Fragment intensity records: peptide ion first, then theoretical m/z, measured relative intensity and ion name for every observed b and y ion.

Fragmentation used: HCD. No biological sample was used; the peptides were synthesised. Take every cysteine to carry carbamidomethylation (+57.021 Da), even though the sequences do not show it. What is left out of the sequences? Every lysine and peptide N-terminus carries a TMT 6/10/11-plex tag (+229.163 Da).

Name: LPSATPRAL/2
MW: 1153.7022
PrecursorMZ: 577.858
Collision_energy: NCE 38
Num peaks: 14
132.102 3 y1
203.139 4 y2
343.254 100 b1
406.735 3 y8^2
456.293 9 y4
476.793 19 b7^2
512.311 3 b8^2
527.339 3 b3
557.341 2 y5
598.376 11 b4
628.378 3 y6
699.424 18 b5
715.410 4 y7
812.462 71 y8

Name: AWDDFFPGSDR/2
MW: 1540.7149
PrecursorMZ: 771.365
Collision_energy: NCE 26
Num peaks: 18
175.119 66 y1
290.146 3 y2
301.207 32 b1
434.199 1 y4
487.287 11 b2
531.252 25 y5
602.314 65 b3
678.321 8 y6
717.341 100 b4
825.389 91 y7
864.409 18 b5
940.416 50 y8
1011.477 44 b6
1055.443 11 y9
1165.552 3 b8
1241.522 18 y10
1252.584 1 b9
1367.611 26 b10

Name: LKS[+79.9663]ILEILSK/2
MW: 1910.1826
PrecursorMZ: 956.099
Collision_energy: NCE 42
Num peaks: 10
343.254 54 b1
376.276 100 y1
463.308 90 y2
576.392 55 y3
611.864 5 b6^2
689.476 33 y4
700.512 42 b2
818.518 21 y5
931.603 22 y6
1044.687 9 y7

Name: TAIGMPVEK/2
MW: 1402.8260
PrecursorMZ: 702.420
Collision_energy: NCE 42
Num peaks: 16
331.218 63 b1
376.276 59 y1
402.255 100 b2
505.318 35 y2
515.339 36 b3
572.361 77 b4
604.387 7 y3
701.440 66 y4
703.401 37 b5
800.454 2 b6
832.480 6 y5
889.501 13 y6
899.522 3 b7
1002.586 3 y7
1028.565 2 b8
1073.623 4 y8

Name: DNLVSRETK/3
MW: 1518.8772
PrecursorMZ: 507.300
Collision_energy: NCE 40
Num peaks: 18
239.165 2 y2^2
345.197 33 b1
376.276 59 y1
381.737 4 y4^2
425.253 7 y5^2
457.766 14 b6^2
459.240 85 b2
474.787 8 y6^2
477.323 44 y2
522.288 5 b7^2
572.324 100 b3
572.812 5 b8^2
588.351 67 y8^2
606.366 42 y3
671.393 32 b4
758.425 11 b5
849.499 2 y5
914.526 3 b6